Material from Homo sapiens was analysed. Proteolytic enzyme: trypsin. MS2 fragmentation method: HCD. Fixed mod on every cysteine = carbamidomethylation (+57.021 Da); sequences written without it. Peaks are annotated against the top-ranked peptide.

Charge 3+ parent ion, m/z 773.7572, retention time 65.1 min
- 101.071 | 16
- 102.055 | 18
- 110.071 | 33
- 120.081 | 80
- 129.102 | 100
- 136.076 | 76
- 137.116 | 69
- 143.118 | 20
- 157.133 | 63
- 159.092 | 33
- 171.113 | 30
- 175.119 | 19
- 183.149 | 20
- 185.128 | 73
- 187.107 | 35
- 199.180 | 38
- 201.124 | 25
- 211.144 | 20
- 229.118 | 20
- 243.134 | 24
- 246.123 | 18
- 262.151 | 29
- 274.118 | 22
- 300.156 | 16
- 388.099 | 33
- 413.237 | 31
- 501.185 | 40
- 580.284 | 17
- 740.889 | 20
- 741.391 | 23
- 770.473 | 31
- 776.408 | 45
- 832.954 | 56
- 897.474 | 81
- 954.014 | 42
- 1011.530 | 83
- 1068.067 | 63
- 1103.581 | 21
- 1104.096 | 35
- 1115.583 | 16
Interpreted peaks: y17++ at 1011.530 | y15++ at 897.474 | imm(Y) at 136.076 | b2+ at 185.128 | y18++ at 1068.067 | a2+ at 157.133 | y14++ at 832.954 | y13++ at 776.408 | y16++ at 954.014 | b4+ at 413.237 | y2+ at 262.151 | int(LD-CO) at 201.124 | int(IE) at 243.134 | y12++ M+1 at 741.391 | int(LD) at 229.118 | y12++ at 740.889 | y1+ at 175.119 | imm(E) at 102.055 | int(ALD) at 300.156
Peptide: LALDIEIATYRKLLEGEESR - 99%
PTMs: none
Monoisotopic mass: 2318.2482 Da
Share of listed intensity explained: 53%
Cleavages seen: 9 of 19
Precursor neutral mass: 2318.250 Da
Residues the ladder does not order: L1-A2, T9-E18